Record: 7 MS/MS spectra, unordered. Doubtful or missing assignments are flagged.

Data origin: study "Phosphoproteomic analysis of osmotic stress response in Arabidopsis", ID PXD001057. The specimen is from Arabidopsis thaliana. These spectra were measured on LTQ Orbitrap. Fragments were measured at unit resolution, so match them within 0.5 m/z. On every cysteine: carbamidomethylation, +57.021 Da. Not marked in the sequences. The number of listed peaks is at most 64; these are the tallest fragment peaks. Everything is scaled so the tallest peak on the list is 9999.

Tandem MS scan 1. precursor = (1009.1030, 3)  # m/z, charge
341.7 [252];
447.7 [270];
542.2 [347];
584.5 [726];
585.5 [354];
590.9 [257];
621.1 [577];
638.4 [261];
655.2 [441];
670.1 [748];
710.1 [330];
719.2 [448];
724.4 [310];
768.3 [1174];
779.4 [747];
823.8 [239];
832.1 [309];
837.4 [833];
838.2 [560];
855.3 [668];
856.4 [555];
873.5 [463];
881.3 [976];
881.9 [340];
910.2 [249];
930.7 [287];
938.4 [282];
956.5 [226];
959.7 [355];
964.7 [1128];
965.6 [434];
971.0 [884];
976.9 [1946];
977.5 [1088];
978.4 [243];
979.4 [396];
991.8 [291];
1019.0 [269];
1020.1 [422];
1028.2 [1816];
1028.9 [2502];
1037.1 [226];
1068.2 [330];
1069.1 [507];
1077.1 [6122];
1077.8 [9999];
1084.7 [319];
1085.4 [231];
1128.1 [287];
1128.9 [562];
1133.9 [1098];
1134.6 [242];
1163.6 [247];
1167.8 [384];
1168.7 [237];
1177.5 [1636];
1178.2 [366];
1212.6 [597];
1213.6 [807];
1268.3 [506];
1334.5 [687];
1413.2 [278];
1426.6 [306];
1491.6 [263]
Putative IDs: {"EASANEASLPQS[Phospho]PEPVSASEANPS[Phospho]PSRR": "80%", "EASANEASLPQS[Phospho]PEPVSASEANPSPS[Phospho]RR": "15%"}
Peak annotations, assuming the first: 655.2 -> b7-H2O | 768.3 -> y14++ | 779.4 -> y6 | 855.3 -> b9-H2O | 873.5 -> b9 | 881.3 -> y16++ | 964.7 -> y17++ | 976.9 -> prec-H3PO4+++ | 1028.9 -> y18++ | 1077.1 -> y19++ | 1084.7 -> y20-H3PO4++ | 1128.1 -> y21-H3PO4++ | 1133.9 -> y20++ | 1212.6 -> y22++ | 1413.2 -> y26++ | 1491.6 -> b14

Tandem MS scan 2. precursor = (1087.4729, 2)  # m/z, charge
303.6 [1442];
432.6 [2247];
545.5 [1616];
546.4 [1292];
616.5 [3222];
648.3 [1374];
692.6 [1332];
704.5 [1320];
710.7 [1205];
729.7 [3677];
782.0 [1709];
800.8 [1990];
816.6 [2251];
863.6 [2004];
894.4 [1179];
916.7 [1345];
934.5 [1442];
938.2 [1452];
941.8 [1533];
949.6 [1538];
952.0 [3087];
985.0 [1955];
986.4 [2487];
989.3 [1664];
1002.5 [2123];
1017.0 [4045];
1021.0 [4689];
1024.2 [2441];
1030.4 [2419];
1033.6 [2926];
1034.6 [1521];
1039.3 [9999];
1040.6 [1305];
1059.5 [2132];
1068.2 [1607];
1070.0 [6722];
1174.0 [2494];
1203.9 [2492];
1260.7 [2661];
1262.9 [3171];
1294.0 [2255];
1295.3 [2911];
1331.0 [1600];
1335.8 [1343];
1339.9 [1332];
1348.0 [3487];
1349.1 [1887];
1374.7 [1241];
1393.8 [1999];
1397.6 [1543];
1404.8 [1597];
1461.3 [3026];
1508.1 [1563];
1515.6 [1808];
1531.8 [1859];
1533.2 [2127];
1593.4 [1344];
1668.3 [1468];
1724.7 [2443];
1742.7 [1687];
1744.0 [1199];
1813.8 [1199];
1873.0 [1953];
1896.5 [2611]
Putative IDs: {"SDSQS[Phospho]ELSSGNSDALAIEQR": "55%", "SDSQSELS[Phospho]SGNSDALAIEQR": "20%", "SDS[Phospho]QSELSSGNSDALAIEQR": "10%", "S[Phospho]DSQSELSSGNSDALAIEQR": "10%"}
Peak annotations, assuming the first: 303.6 -> y2 | 432.6 -> y3 | 545.5 -> y4 | 616.5 -> b6-H3PO4 or y5 | 729.7 -> y6 | 800.8 -> y7 | 816.6 -> b8-H3PO4 | 894.4 -> y17-H3PO4++ | 1002.5 -> y9 | 1040.6 -> b10-H2O | 1174.0 -> y11 | 1260.7 -> y12 | 1331.0 -> y13-NH3 | 1348.0 -> y13 | 1349.1 -> y13 13C | 1374.7 -> b13 | 1531.8 -> b16-H3PO4

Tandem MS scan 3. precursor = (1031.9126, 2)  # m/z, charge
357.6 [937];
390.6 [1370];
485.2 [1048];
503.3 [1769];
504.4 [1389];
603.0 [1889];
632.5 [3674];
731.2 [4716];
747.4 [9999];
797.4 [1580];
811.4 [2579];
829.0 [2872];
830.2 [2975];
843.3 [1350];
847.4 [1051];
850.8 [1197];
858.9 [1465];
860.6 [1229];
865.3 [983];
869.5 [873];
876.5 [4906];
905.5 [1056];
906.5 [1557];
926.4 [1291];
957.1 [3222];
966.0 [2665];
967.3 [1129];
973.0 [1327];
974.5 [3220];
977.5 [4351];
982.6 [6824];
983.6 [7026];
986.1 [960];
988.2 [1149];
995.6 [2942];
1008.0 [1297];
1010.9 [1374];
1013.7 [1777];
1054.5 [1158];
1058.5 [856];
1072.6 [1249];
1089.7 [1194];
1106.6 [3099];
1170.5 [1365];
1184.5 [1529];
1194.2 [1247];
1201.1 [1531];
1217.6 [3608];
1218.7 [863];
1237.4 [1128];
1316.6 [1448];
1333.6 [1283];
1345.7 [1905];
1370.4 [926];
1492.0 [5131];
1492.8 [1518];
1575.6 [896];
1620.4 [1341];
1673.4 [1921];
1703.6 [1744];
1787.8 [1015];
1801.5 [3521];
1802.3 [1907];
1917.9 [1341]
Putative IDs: {"FQS[Phospho]EEQQQ[Deamidated]TEDELQDK": "95%"}
Mods: phosphorylation on S3 and deamidation on Q8 | Theoretical neutral mass: 2061.8052 Da
Peak annotations: 503.3 -> y4 | 632.5 -> y5 | 731.2 -> b6-H3PO4 | 747.4 -> y6 | 876.5 -> y7 | 957.1 -> b7 | 977.5 -> y8 | 982.6 -> prec-H3PO4++ | 988.2 -> b8-H3PO4 | 1106.6 -> y9 | 1170.5 -> b9-NH3 | 1217.6 -> y10-NH3 | 1218.7 -> y10-NH3 13C | 1316.6 -> b10 | 1333.6 -> b11-H3PO4 | 1345.7 -> y11-NH3 | 1492.0 -> y12 | 1492.8 -> y12 13C | 1575.6 -> b13-H3PO4 | 1673.4 -> b13 | 1703.6 -> b14-H3PO4 | 1787.8 -> y14 | 1801.5 -> b14

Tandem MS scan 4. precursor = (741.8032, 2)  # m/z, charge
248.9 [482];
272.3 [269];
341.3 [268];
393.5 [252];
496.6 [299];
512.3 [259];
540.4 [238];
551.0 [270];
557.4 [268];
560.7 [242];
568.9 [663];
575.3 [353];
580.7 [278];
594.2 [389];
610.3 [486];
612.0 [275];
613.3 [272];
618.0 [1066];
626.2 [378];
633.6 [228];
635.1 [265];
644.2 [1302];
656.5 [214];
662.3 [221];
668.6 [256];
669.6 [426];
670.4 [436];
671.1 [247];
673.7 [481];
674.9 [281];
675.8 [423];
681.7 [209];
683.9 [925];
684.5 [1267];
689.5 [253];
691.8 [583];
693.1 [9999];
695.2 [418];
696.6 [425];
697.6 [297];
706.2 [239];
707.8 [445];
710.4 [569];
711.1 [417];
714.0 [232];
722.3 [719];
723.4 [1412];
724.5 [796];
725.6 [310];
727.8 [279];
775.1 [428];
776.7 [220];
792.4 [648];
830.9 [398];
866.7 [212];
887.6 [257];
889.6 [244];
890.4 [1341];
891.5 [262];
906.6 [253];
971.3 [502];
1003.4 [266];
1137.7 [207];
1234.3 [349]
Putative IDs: {"TFGSSLS[Phospho]LNS[Phospho]GPR": "95%"}
Mods: phosphorylation on S7 and phosphorylation on S10 | Theoretical neutral mass: 1481.5953 Da
Peak annotations: 272.3 -> y2 | 512.3 -> y5-H3PO4 | 575.3 -> b6-H2O | 610.3 -> y5 | 618.0 -> y11++ | 662.3 -> b7-H3PO4 | 693.1 -> prec-H3PO4++ | 723.4 -> y6 | 724.5 -> y6 13C | 792.4 -> y7-H3PO4 | 889.6 -> b9-H3PO4 | 890.4 -> y7 | 891.5 -> y7 13C | 1003.4 -> y8

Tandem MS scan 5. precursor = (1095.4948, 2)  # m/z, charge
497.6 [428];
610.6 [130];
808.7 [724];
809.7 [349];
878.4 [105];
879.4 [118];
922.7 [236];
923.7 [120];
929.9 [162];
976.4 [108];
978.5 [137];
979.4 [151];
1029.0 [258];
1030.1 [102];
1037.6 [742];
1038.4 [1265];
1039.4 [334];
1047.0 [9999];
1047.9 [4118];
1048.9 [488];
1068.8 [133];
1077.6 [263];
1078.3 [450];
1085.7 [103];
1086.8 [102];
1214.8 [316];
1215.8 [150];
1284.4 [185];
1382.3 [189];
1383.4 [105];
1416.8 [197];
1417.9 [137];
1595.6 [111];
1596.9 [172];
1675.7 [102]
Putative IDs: {"FSTVGS[Phospho]DSDEYNPTLPKPR": "50%", "FST[Phospho]VGSDSDEYNPTLPKPR": "30%", "FSTVGSDS[Phospho]DEYNPTLPKPR": "10%", "FS[Phospho]TVGSDSDEYNPTLPKPR": "10%"}
Peak annotations, assuming the first: 497.6 -> y4 | 610.6 -> y5 | 808.7 -> y7 | 809.7 -> y7 13C | 878.4 -> b9-H3PO4 | 922.7 -> y8 | 923.7 -> y8 13C | 976.4 -> b9 | 1047.0 -> prec-H3PO4++ | 1077.6 -> a10 | 1214.8 -> y10 | 1215.8 -> y10 13C

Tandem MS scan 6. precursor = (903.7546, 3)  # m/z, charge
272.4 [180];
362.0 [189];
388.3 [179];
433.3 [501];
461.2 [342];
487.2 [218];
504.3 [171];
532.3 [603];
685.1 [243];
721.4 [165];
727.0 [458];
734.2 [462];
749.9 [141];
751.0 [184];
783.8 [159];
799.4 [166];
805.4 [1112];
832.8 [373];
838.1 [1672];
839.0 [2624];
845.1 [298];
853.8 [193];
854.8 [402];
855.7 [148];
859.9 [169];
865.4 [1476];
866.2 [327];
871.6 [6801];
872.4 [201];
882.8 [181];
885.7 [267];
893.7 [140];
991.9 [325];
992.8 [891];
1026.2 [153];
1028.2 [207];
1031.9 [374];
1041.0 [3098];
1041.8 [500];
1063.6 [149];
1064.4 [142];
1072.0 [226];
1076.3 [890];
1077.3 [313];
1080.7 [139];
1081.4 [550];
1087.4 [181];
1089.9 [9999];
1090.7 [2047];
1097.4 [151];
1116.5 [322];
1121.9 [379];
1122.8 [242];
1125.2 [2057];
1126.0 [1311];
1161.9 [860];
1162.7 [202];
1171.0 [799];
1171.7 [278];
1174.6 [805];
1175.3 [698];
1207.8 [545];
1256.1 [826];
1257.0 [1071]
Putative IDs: {"VVYVAPPRPPS[Phospho]PVREGSEEGSS[Phospho]PR": "75%", "VVYVAPPRPPS[Phospho]PVREGSEEGS[Phospho]SPR": "15%"}
Peak annotations, assuming the first: 461.2 -> b4 | 532.3 -> b5 | 805.4 -> y22-H3PO4+++ | 838.1 -> y22+++ or y23-H3PO4+++ | 991.9 -> y18-H3PO4++ | 992.8 -> y17++ | 1031.9 -> y18-H2O++ | 1041.0 -> y18++ | 1089.9 -> y19++ | 1125.2 -> y20++ | 1171.0 -> b22-H3PO4++ | 1174.6 -> y21++ | 1256.1 -> y22++ | 1257.0 -> y23-H3PO4++

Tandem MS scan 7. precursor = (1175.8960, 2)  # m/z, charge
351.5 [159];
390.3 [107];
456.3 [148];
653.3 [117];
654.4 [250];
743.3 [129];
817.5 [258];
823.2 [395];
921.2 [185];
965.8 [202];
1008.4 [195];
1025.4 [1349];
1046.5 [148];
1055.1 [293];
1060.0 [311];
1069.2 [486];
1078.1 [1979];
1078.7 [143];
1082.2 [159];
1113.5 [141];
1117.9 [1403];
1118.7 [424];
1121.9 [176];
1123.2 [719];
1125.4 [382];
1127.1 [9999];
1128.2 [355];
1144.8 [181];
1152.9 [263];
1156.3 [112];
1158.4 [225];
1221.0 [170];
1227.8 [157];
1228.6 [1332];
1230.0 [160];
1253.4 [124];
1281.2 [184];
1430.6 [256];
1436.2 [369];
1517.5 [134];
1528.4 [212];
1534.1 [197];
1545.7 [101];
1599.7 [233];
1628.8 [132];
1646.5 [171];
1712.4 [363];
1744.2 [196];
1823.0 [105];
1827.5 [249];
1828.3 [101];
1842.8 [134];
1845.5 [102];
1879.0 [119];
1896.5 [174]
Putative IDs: {"S[Phospho]GPDSDS[Phospho]DSDGPQEYYTGGEK": "40%", "SGPDS[Phospho]DS[Phospho]DSDGPQEYYTGGEK": "35%", "S[Phospho]GPDS[Phospho]DSDSDGPQEYYTGGEK": "20%"}
Peak annotations, assuming the first: 654.4 -> y6 | 817.5 -> y7 | 823.2 -> b8-H3PO4 | 1025.4 -> b10-H3PO4 | 1055.1 -> y19-H2O++ | 1082.2 -> b11-H3PO4 | 1123.2 -> b10 | 1127.1 -> prec-H3PO4++ | 1228.6 -> y11 | 1430.6 -> y13 | 1528.4 -> y14-NH3 | 1599.7 -> b15-H3PO4 | 1712.4 -> y15 | 1827.5 -> y16 | 1828.3 -> y16 13C